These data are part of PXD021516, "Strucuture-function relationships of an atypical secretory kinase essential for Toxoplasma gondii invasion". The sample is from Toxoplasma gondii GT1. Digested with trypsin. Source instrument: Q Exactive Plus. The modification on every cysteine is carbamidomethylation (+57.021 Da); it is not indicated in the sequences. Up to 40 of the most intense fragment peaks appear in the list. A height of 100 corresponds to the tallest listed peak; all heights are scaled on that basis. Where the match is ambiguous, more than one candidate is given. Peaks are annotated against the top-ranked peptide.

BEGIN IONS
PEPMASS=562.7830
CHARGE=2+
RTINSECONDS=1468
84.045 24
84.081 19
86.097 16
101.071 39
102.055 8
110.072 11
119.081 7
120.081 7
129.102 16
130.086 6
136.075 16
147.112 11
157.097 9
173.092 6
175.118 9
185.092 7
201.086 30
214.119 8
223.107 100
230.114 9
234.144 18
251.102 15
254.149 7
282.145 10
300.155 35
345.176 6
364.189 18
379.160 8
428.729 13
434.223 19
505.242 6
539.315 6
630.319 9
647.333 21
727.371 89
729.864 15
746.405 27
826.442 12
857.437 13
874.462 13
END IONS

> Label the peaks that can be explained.
147.112 [y1] | 234.144 [y2] | 434.223 [y4] | 647.333 [y6] | 746.405 [y7] | 874.462 [y8] | 251.102 [b2] | 379.160 [b3] | 129.102 [y1-H2O] | 130.086 [y1-NH3] | 345.176 [y3-H2O] | 857.437 [y8-NH3] | 428.729 [y8-H2O++] | 223.107 [a2] | 214.119 [internal VN] | 505.242 [internal YQVN] | 84.045 [imm(E-H2O)] | 84.081 [imm(K-NH3)] | 101.071 [imm(Q)] | 102.055 [imm(E)] | 136.075 [imm(Y)]

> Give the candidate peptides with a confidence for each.
SYQVNVAESK (confidence 99%)
Further peaks fit a co-eluting peptide: EAVVPSSPSPR/2 at m/z 563.30, with 175.118 [y1] | 201.086 [b2] | 300.155 [b3] | 630.319 [y6] | 727.371 [y7] | 826.442 [y8]